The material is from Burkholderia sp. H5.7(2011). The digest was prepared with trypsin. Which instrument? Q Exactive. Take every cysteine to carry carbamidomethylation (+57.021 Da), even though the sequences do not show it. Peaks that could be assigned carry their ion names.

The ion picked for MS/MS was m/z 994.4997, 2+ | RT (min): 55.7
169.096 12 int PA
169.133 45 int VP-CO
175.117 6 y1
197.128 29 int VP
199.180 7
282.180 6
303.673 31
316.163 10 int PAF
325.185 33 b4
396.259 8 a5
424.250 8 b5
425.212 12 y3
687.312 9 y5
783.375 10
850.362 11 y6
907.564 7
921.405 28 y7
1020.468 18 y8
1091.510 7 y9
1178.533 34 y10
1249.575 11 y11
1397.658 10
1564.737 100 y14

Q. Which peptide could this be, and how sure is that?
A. {"AGVPVPAFASAVAYFDSYR": "99%"}